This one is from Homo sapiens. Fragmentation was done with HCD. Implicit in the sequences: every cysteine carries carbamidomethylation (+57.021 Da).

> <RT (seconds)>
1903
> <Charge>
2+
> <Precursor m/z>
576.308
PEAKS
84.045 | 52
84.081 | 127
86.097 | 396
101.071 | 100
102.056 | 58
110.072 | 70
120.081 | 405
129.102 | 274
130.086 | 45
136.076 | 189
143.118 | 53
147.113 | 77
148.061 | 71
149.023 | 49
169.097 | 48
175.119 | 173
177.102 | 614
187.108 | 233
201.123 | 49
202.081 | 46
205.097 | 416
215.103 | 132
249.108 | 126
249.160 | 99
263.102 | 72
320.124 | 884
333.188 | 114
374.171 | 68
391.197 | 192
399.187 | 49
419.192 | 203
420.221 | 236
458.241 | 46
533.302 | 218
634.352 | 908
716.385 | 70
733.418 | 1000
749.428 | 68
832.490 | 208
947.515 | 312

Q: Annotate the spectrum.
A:
ion	m/z
y1	175.119
y3	333.188
y4	420.221
y5	533.302
y6	634.352
y7	733.418
y8	832.490
y9	947.515
b2	205.097
b3	320.124
b4	419.192
a2	177.102
a4	391.197
internal DV-CO	187.108
internal VT	201.123
internal DV	215.103
internal FD	263.102
imm. L/I	86.097
imm. F	120.081

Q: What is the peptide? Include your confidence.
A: GFDVVTLSGTR
Match confidence: 99%

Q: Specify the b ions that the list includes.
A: b2, b3 and b4.

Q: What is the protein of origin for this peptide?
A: Cancer-related nucleoside-triphosphatase (NTPCR, Q9BSD7), residues 49 to 59.

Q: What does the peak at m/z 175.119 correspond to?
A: Assignment for m/z 175.119: y1, i.e. the last residue (R), charge 1+.

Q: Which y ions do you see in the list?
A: y1, y3, y4, y5, y6, y7, y8 and y9.